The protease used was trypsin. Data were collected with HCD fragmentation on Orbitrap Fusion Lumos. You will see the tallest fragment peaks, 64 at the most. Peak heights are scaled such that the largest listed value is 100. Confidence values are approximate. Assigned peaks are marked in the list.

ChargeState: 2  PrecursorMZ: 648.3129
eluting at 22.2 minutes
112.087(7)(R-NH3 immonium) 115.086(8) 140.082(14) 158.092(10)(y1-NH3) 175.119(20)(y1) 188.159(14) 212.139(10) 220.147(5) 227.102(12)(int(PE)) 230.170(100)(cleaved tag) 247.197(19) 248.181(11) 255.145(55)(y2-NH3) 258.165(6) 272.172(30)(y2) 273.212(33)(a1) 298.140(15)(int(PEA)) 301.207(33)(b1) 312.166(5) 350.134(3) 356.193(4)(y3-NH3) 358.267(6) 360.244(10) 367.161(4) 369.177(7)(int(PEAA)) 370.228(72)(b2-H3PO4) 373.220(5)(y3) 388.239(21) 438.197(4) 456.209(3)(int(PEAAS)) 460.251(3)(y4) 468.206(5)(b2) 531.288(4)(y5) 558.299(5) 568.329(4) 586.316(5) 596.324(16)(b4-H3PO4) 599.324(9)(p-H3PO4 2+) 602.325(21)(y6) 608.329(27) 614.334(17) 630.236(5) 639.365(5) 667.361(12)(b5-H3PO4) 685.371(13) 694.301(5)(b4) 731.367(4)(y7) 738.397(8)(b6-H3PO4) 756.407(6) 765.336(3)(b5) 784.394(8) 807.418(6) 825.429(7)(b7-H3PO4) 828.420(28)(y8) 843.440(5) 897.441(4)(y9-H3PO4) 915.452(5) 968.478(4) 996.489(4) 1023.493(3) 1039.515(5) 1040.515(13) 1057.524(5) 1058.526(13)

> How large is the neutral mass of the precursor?
The neutral mass is 1294.611 Da, from (m/z − 1.00728) × 2.

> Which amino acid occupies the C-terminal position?
Arginine (R)

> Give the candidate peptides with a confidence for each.
[TMT6plex]-AS[Phospho]PEAASTPR, probability 99%

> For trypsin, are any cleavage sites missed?
None were missed.